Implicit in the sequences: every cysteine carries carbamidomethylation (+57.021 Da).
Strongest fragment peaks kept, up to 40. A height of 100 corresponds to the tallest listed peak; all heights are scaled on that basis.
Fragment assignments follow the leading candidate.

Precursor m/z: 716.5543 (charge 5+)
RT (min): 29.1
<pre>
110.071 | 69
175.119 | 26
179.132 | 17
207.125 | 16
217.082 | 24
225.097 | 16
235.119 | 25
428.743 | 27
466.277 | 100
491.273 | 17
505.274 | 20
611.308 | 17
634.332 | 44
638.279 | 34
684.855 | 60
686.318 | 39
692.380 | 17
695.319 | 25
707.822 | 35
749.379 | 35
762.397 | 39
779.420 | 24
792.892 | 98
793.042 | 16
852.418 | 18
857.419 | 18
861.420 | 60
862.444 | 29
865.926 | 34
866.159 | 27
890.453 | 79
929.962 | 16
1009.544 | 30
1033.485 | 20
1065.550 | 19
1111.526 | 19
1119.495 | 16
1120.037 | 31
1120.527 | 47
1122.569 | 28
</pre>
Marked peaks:
| m/z | ion |
|---|---|
| 110.071 | Imm-H |
| 175.119 | y1 |
| 179.132 | a2 |
| 207.125 | b2 |
| 217.082 | internal SE |
| 225.097 | internal HS |
| 235.119 | internal PH |
| 428.743 | y7 2+ |
| 466.277 | y4 |
| 505.274 | b8 2+ |
| 634.332 | y11 2+ |
| 684.855 | y12 2+ |
| 692.380 | y6-NH3 |
| 749.379 | y13 2+ |
| 792.892 | y14 2+ |
| 852.418 | y15-H2O 2+ |
| 857.419 | y23 3+ |
| 861.420 | y15 2+ |
| 1009.544 | b8 |
| 1065.550 | y9-NH3 |
| 1111.526 | y20-NH3 2+ |
| 1120.037 | y20 2+ |
| 1122.569 | y10-NH3 |
Best hit: (+32.06)-SSEEQK(+32.06)QQPPHSSSQQHSETQGPEFSRPPPR (40%)
Precursor neutral mass: 3577.735 Da

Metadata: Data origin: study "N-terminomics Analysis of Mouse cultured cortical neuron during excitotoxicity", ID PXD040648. Organism: Mus musculus. Experimental condition: strain: C57BL/6; material: primary cortical neurons (embryonic, 7 days in vitro); medium: neurobasal medium with B27; extract: N-terminal peptide enrichment (TAILS); fraction: fraction 2. Protease: trypsin. Instrument and fragmentation method: LTQ Orbitrap, HCD.